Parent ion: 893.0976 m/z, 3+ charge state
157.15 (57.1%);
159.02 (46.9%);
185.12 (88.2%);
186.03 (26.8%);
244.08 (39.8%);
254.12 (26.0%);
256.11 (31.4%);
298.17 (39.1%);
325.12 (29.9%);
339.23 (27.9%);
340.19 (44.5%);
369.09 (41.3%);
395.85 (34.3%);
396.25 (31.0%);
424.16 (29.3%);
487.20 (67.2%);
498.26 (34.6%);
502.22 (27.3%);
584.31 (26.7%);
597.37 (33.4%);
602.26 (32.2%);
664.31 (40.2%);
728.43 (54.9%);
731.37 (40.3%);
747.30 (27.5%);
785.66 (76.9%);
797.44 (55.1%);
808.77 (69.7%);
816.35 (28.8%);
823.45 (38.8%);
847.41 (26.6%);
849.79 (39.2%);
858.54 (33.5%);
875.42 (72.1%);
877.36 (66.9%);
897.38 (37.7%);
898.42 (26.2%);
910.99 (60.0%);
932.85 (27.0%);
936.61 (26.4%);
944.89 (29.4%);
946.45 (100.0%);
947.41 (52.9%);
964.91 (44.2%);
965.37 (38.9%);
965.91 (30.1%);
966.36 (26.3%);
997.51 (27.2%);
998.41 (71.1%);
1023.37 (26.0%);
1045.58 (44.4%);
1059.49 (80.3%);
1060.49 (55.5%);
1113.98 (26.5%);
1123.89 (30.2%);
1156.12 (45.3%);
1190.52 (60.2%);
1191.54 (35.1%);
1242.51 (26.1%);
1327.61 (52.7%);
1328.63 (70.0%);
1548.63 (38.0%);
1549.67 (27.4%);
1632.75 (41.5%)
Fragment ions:
875.42 y10
946.45 y11
1059.49 y12
1190.52 y13
1327.61 y14
664.31 y14^2
897.38 y18^2
932.85 y19^2
185.12 b2
298.17 b3
1023.37 y22-H2O^2
157.15 a2 or y1-H2O
947.41 y11 M+1
1060.49 y12 M+1
1191.54 y13 M+1
Best match: IALAGTSAGAAVM(ox)GYHMIAGGGSGSSPNR (0.90)
Modified residues: oxidation on M13
Monoisotopic mass: 2676.2748 Da
Share of listed intensity explained: 30%
Source protein: Cyanophycinase (Tery_1964, Q113V8)
Residues: 139-167

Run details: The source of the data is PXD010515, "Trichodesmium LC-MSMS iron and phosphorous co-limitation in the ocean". The sample comes from Trichodesmium erythraeum IMS101. Conditions of this sample: strain: IMS101. The sample was digested using trypsin. The mass spectrometer was Orbitrap Fusion. Fragment masses are of low resolution, good to about 0.5 m/z.